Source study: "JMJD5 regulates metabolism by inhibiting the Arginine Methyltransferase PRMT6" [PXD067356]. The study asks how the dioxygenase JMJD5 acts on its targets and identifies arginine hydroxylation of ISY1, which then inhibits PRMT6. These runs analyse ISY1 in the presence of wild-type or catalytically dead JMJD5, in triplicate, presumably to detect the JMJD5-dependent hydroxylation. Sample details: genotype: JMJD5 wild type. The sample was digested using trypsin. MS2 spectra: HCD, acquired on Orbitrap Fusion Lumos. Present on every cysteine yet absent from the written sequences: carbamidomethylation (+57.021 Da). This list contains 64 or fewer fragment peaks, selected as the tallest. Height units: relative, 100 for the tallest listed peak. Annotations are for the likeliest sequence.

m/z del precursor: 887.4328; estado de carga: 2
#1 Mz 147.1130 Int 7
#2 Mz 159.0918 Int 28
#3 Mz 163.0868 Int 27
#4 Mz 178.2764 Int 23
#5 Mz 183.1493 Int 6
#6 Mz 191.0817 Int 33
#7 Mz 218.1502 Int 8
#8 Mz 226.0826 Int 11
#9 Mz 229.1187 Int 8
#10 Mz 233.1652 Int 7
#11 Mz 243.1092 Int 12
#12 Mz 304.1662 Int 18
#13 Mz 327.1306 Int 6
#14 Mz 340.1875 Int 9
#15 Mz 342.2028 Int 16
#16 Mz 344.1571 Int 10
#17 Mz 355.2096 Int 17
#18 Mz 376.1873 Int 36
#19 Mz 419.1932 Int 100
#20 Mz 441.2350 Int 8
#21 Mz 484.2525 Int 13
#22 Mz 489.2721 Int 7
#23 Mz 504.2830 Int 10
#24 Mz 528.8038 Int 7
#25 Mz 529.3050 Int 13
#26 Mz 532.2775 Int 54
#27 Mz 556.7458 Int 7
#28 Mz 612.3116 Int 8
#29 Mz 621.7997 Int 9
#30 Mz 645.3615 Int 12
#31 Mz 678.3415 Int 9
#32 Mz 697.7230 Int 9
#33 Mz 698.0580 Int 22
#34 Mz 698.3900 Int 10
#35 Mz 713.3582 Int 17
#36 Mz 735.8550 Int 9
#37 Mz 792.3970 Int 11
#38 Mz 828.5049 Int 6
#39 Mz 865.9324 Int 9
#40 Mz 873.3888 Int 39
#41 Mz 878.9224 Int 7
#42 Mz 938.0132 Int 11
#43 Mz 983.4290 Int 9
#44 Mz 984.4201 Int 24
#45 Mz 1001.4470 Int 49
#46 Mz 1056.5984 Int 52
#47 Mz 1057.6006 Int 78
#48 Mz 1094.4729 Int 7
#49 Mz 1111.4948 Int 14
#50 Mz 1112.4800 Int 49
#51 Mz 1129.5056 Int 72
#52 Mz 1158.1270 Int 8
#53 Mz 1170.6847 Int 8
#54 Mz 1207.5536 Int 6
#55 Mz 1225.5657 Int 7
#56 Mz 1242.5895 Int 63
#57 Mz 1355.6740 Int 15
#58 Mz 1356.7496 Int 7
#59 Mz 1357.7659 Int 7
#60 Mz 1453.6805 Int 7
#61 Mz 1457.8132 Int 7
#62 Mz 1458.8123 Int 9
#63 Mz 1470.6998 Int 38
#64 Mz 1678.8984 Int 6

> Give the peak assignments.
147.1130 -> y1, 163.0868 -> a1, 191.0817 -> b1, 218.1502 -> y2, 229.1187 -> internal ID, 304.1662 -> b2, 342.2028 -> internal IDL, 355.2096 -> y3, 419.1932 -> b3, 484.2525 -> y4, 504.2830 -> a4, 532.2775 -> b4, 556.7458 -> y9-NH3^2, 612.3116 -> y5, 621.7997 -> y10^2, 645.3615 -> b5, 678.3415 -> y11^2, 713.3582 -> y6, 735.8550 -> y12^2, 792.3970 -> y13^2, 873.3888 -> y7, 878.9224 -> p-NH3^2, 983.4290 -> y8-H2O, 984.4201 -> y8-NH3, 1001.4470 -> y8, 1111.4948 -> y9-H2O, 1112.4800 -> y9-NH3, 1129.5056 -> y9, 1225.5657 -> y10-NH3, 1242.5895 -> y10, 1355.6740 -> y11, 1453.6805 -> y12-NH3, 1470.6998 -> y12

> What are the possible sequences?
* (+43.01)-FIDLLQQCTQEHAK (0.85)
* anything else (0.15)